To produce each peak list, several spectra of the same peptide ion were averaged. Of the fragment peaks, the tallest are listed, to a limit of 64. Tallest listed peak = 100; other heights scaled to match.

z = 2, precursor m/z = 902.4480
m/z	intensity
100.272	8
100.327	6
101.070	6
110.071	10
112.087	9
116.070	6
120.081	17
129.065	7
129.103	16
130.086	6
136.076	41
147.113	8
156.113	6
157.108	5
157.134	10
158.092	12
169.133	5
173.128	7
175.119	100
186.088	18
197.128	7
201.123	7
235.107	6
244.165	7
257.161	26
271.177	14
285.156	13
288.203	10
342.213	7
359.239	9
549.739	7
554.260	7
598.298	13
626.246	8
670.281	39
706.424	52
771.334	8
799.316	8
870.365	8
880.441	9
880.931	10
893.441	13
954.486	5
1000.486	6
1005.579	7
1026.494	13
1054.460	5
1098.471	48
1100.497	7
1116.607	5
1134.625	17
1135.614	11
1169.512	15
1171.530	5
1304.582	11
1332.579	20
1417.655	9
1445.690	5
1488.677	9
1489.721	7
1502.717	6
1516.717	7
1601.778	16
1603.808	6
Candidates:
1) AGGVFTDEAIDAYIALR with a sodium ion in place of a proton (+21.982 Da) (unlocalised), probability 0.99
Taxon: Escherichia coli
Identified fragments: a2 at 101.070; immonium R-NH3 at 112.087; immonium F at 120.081; b2 at 129.065; immonium Y at 136.076; y1-H2O at 157.108; a3 at 158.092; y1 at 175.119; b3 at 186.088; internal-AY at 235.107; a4 at 257.161; y2-NH3 at 271.177; b4 at 285.156; y2 at 288.203; y3-NH3 at 342.213; y3 at 359.239; b7 at 670.281; y6 at 706.424; a8 at 771.334; b8 at 799.316; b9 at 870.365; precursor-H2O++ at 893.441; y9 at 1005.579; b11 at 1098.471; y10-H2O at 1116.607; y10 at 1134.625; y10 13C at 1135.614; b12 at 1169.512; a13 at 1304.582; b13 at 1332.579; y13-NH3 at 1502.717; b15 at 1516.717; y14-NH3 at 1601.778

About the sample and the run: Organism: Escherichia coli. The fragments were produced by HCD.